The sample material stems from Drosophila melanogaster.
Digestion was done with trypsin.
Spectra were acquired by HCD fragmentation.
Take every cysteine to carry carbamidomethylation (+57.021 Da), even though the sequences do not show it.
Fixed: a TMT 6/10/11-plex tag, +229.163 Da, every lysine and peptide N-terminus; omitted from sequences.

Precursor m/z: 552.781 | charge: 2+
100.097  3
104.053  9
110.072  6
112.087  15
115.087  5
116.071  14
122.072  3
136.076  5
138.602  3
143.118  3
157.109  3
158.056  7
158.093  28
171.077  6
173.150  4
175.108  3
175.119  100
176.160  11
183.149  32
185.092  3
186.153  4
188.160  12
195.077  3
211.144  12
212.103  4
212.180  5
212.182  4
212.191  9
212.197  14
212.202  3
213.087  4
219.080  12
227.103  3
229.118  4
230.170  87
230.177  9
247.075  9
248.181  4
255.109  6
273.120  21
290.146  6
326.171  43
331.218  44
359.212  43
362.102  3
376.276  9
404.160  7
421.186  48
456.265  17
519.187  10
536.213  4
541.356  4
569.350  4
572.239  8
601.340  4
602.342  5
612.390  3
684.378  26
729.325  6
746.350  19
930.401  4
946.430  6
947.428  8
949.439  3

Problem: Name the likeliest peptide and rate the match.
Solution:
1) EPIDMDR | 0.99

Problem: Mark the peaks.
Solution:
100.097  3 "unassigned"
104.053  9 "imm(M)"
110.072  6 "unassigned"
112.087  15 "imm(R-17)"
115.087  5 "unassigned"
116.071  14 "unassigned"
122.072  3 "unassigned"
136.076  5 "unassigned"
138.602  3 "unassigned"
143.118  3 "unassigned"
157.109  3 "y1-18"
158.056  7 "unassigned"
158.093  28 "y1-17"
171.077  6 "unassigned"
173.150  4 "unassigned"
175.108  3 "unassigned"
175.119  100 "y1"
176.160  11 "unassigned"
183.149  32 "internal-PI-28"
185.092  3 "unassigned"
186.153  4 "unassigned"
188.160  12 "unassigned"
195.077  3 "unassigned"
211.144  12 "internal-PI"
212.103  4 "unassigned"
212.180  5 "unassigned"
212.182  4 "unassigned"
212.191  9 "unassigned"
212.197  14 "unassigned"
212.202  3 "unassigned"
213.087  4 "unassigned"
219.080  12 "internal-DM-28"
227.103  3 "unassigned"
229.118  4 "internal-ID"
230.170  87 "whole tag"
230.177  9 "unassigned"
247.075  9 "internal-DM"
248.181  4 "unassigned"
255.109  6 "unassigned"
273.120  21 "y2-17"
290.146  6 "y2"
326.171  43 "internal-PID"
331.218  44 "a1"
359.212  43 "b1"
362.102  3 "internal-DMD"
376.276  9 "unassigned"
404.160  7 "y3-17"
421.186  48 "y3"
456.265  17 "b2"
519.187  10 "y4-17"
536.213  4 "y4"
541.356  4 "a3"
569.350  4 "b3"
572.239  8 "internal-PIDMD"
601.340  4 "unassigned"
602.342  5 "unassigned"
612.390  3 "unassigned"
684.378  26 "b4"
729.325  6 "y6-17"
746.350  19 "y6"
930.401  4 "unassigned"
946.430  6 "unassigned"
947.428  8 "unassigned"
949.439  3 "unassigned"

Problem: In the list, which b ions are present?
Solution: b1, b2, b3 and b4.